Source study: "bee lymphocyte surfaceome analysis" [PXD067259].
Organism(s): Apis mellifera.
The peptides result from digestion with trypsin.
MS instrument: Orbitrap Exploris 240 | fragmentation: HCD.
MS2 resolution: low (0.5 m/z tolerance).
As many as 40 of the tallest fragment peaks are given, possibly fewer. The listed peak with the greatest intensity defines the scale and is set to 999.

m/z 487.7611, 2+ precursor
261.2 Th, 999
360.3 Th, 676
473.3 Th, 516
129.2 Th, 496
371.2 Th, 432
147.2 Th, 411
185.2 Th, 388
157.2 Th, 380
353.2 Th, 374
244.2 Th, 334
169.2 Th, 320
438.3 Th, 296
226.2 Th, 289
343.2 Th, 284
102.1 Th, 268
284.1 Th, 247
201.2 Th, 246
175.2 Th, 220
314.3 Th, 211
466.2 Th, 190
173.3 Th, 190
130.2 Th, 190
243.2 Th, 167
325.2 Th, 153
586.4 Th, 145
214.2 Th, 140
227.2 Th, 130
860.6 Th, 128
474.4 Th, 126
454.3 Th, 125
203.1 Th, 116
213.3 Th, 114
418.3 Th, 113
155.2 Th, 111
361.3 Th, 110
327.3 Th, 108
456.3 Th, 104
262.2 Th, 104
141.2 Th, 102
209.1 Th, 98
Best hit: EGDSLIVNK - 0.99
Modifications: none
Calculated mass: 973.5080 Da
Precursor mass error: -0.4 ppm
Matched intensity: 56%
Organism: Apis mellifera
Order taken from the database: E1-S4
Fragment matches:
261.2 Th, 999 [y2]
360.3 Th, 676 [y3]
473.3 Th, 516 [y4]
129.2 Th, 496 [y1-H2O]
371.2 Th, 432 [b4-H2O]
147.2 Th, 411 [y1]
185.2 Th, 388 [unassigned]
157.2 Th, 380 [unassigned]
353.2 Th, 374 [unassigned]
244.2 Th, 334 [y2-NH3]
169.2 Th, 320 [b2-H2O]
438.3 Th, 296 [unassigned]
226.2 Th, 289 [unassigned]
343.2 Th, 284 [y3-NH3]
102.1 Th, 268 [a1]
284.1 Th, 247 [b3-H2O]
201.2 Th, 246 [unassigned]
175.2 Th, 220 [unassigned]
314.3 Th, 211 [unassigned]
466.2 Th, 190 [unassigned]
173.3 Th, 190 [unassigned]
130.2 Th, 190 [unassigned]
243.2 Th, 167 [y2-H2O]
325.2 Th, 153 [unassigned]
586.4 Th, 145 [y5]
214.2 Th, 140 [unassigned]
227.2 Th, 130 [unassigned]
860.6 Th, 128 [unassigned]
474.4 Th, 126 [y4 isotope]
454.3 Th, 125 [unassigned]
203.1 Th, 116 [unassigned]
213.3 Th, 114 [unassigned]
418.3 Th, 113 [unassigned]
155.2 Th, 111 [unassigned]
361.3 Th, 110 [y3 isotope]
327.3 Th, 108 [unassigned]
456.3 Th, 104 [y4-NH3]
262.2 Th, 104 [unassigned]
141.2 Th, 102 [unassigned]
209.1 Th, 98 [unassigned]